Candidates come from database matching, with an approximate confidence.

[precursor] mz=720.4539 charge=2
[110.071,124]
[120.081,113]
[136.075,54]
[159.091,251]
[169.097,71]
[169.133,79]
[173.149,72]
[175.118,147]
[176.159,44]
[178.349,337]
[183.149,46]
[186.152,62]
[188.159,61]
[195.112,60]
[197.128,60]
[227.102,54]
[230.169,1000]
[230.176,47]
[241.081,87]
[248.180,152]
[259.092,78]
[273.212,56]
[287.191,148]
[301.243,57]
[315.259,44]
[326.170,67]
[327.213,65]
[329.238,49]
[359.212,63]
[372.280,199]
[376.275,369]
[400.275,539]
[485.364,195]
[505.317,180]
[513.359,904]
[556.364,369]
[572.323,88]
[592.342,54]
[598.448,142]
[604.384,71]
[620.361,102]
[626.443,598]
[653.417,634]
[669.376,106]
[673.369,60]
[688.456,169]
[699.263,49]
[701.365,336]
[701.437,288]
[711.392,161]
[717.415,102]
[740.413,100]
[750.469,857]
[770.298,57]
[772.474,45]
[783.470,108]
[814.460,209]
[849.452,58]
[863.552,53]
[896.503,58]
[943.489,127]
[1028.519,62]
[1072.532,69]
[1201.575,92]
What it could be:
1) [TMT6plex]-GLLLPPPM[Oxidation]K[TMT6plex] (confidence 0.99)
Modifications: a TMT 6/10/11-plex tag on the N-terminus, oxidation on M8 and a TMT 6/10/11-plex tag on K9
Chemical formula: C62[13C]8H120N12[15N]2O15S
Share of listed intensity explained: 60%
Bond coverage: 7 of 8
Observed mass: 1438.893 Da
Stretches of unproven order: P7-M8
Fragment ions: 376.275 -> y1; 620.361 -> y3; 717.415 -> y4; 359.212 -> y4++; 814.460 -> y5; 287.191 -> b1; 400.275 -> b2; 513.359 -> b3; 626.443 -> b4; 556.364 -> y3-CH4SO; 653.417 -> y4-CH4SO; 327.213 -> y4-CH4SO++; 750.469 -> y5-CH4SO; 863.552 -> y6-CH4SO; 372.280 -> a2; 485.364 -> a3; 598.448 -> a4; 688.456 -> prec-CH4SO++; 230.169 -> intact tag

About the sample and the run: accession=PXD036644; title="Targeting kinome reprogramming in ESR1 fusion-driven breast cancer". Species listed for the study: Homo sapiens and Mus musculus. Cryo-pulverized tumors lysed in 8M urea, LysC/trypsin digested, TMT11 labelled, high-pH RP fractionated (96 to 25 fractions); Fe-NTA phosphopeptide enrichment; Easy-nLC 1200 with Orbitrap Fusion Lumos, HCD. Recorded for this sample: material: patient-derived xenograft tumor; clinical group: ER-positive breast cancer; fraction: 05. The digest was prepared with trypsin. Dissociation method: HCD.